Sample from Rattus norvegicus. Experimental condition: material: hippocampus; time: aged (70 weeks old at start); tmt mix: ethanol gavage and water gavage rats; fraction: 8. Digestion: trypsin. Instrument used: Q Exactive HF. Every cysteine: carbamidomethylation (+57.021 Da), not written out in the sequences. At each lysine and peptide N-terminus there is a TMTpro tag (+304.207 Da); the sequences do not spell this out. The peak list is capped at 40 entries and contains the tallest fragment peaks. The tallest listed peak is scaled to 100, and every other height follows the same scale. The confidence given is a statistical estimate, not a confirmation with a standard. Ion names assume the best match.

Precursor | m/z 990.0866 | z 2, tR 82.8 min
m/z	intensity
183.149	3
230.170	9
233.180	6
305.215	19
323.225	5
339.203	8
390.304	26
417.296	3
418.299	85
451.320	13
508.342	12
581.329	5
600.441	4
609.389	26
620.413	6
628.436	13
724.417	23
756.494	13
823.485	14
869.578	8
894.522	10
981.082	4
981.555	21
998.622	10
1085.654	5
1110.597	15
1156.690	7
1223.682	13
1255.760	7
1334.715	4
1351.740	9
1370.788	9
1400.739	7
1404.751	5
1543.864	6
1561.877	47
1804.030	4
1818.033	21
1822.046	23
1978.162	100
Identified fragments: {"y1": 451.320, "y2": 508.342, "y3": 609.389, "y4": 724.417, "y5": 823.485, "y6": 894.522, "y7": 981.555, "y8": 1110.597, "y9": 1223.682, "y10": 1351.740, "y12": 1561.877, "b1": 418.299, "b3": 628.436, "b4": 756.494, "b5": 869.578, "b6": 998.622, "b7": 1085.654, "b8": 1156.690, "b9": 1255.760, "b10": 1370.788, "y10-NH3": 1334.715, "y12-H2O": 1543.864, "a1": 390.304, "a3": 600.441, "prec-H2O++": 981.082, "internal-PIQ": 339.203, "internal-PIQLE": 581.329, "cleaved tag": 305.215}
Top candidate: LPIQLESAVDTGK
Match confidence: firm
Lower-ranked matches: none
Modified residues: only the fixed ones; Formula: C76[13C]14H153N17[15N]4O27; Mass error: -0.5 ppm; Backbone bonds with an ion: 11 of 12; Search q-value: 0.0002; From protein: Muscarinic acetylcholine receptor M3 (Chrm3, P08483); Position in protein: 426-438; Organism: Rattus norvegicus